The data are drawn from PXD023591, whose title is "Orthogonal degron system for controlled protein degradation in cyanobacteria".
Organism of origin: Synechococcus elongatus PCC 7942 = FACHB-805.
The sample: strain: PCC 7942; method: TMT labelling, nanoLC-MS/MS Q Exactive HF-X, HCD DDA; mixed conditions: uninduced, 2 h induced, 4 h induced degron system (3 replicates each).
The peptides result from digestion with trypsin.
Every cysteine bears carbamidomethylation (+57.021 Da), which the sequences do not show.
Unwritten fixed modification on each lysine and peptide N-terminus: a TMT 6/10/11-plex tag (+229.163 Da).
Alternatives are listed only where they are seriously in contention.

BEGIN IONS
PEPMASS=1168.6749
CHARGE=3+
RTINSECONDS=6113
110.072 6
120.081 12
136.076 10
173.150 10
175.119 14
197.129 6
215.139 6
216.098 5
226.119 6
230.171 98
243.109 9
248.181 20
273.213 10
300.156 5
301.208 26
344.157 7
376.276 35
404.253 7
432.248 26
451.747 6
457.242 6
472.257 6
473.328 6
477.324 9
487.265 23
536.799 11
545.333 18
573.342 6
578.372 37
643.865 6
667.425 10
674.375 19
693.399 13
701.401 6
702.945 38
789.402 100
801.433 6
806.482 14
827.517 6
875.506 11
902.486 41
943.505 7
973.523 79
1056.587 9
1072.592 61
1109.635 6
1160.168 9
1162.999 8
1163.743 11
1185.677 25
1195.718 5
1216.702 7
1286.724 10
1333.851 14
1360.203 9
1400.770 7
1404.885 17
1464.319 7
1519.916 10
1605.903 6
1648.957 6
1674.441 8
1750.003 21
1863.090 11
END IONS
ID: AMLEDIAVLTGGQLITEDAGLKLDTTK (confidence 99%)
Mods: only the fixed ones | Formula: C146[13C]12H270N33[15N]3O49S | Precursor error: +7.2 ppm | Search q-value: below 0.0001
Fragment ions:
197.13 → int(LT-H2O)
215.14 → int(LT)
216.10 → int(TGG)
230.17 → cleaved tag
243.11 → int(GGQ)
273.21 → a1
300.16 → int(DIA)
301.21 → b1
344.16 → int(TGGQ)
376.28 → y1
404.25 → a2
432.25 → b2
477.32 → y2
545.33 → b3
578.37 → y3
667.43 → y8^2
674.38 → b4
693.40 → y4
702.95 → y9^2
789.40 → b5
806.48 → y5
875.51 → y12^2
902.49 → b6
973.52 → b7
1072.59 → b8
1109.64 → y17^2
1160.17 → y18^2
1163.00 → precursor-NH3^3
1163.74 → y6
1185.68 → b9
1216.70 → y19^2
1286.72 → b10
1333.85 → y8
1400.77 → b12
1404.89 → y9
1519.92 → y10
1648.96 → y11
1750.00 → y12
1863.09 → y13